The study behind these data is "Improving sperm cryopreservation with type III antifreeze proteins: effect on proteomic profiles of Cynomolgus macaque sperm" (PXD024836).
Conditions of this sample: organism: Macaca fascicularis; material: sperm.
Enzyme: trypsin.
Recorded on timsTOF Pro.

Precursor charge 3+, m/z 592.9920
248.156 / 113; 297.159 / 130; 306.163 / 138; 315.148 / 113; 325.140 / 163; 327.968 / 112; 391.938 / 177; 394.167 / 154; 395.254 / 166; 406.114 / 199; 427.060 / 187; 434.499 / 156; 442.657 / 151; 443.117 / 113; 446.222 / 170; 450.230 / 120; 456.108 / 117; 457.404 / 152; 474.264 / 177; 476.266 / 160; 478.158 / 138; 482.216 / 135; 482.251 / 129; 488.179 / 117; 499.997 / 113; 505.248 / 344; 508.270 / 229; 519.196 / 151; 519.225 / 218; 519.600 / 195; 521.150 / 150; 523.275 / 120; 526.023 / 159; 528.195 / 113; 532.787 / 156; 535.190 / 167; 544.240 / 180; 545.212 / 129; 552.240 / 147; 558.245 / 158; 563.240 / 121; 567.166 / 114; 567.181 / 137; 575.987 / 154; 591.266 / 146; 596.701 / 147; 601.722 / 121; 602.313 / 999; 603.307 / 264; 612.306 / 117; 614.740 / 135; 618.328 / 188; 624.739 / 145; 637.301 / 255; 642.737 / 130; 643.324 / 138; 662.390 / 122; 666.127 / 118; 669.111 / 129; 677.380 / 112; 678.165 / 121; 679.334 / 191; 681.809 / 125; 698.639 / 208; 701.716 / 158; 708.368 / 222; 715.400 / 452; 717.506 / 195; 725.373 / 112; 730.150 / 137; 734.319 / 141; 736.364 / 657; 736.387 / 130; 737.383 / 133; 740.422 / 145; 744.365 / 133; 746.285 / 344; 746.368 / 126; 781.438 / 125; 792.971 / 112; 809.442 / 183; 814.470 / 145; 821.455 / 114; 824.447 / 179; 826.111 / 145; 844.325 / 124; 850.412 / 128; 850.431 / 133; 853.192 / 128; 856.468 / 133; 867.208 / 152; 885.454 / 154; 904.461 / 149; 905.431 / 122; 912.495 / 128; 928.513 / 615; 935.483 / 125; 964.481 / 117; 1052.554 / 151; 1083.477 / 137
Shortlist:
- RPPGDNVLNVIQEIGR (90%)
Molecular formula: C76H129N25O24 | Theoretical neutral mass: 1775.9642 Da | Precursor error: -5.7 ppm | Cleavages seen: 7 of 15 | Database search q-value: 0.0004 | Neutral mass: 1775.954 Da
Matched peaks:
ion	m/z
y4	474.264
b9²⁺	482.251
b5-H2O	505.248
b10-NH3²⁺	523.275
y5	602.313
b6	637.301
b13-NH3²⁺	708.368
y6	715.400
b7	736.364
y7	814.470
y8	928.513